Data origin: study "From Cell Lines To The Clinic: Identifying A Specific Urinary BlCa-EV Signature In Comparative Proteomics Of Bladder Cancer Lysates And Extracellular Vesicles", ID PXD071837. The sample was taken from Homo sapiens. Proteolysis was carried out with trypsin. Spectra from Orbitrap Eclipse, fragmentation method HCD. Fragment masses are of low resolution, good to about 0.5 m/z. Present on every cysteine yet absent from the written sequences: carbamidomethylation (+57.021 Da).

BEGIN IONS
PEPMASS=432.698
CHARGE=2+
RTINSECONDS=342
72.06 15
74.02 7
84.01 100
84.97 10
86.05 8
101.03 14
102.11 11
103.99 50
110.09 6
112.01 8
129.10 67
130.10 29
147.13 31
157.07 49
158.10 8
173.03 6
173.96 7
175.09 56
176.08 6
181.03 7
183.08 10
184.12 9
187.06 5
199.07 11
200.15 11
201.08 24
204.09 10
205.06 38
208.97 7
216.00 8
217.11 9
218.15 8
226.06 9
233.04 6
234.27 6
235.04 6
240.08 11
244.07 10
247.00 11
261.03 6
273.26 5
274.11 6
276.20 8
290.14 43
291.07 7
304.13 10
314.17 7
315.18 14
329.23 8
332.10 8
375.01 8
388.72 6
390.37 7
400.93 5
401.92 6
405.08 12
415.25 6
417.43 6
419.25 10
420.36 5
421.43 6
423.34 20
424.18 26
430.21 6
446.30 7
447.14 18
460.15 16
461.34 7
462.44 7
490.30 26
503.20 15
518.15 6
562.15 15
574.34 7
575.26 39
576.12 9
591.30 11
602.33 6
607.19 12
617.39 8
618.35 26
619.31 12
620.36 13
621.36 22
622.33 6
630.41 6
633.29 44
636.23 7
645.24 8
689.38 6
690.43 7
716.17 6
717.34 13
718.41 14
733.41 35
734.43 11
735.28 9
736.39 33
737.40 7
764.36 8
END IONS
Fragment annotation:
  129.10 y1-H2O
  147.13 y1
  204.09 y2
  247.00 b2
  276.20 a3
  304.13 b3
  314.17 y3-H2O
  315.18 y3-NH3
  332.10 y3
  419.25 y4
  446.30 b5
  490.30 y5
  618.35 y7
  619.31 y7 13C
  718.41 b8
  733.41 y8
  734.43 y8 13C
Likeliest peptide: MDGAASQGK (99%)
Modifications: none
Formula: C33H57N11O14S
Matched intensity: 21%
Cleavages seen: 8 of 8
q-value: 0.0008
Measured neutral mass: 863.381 Da
Order taken from the database: none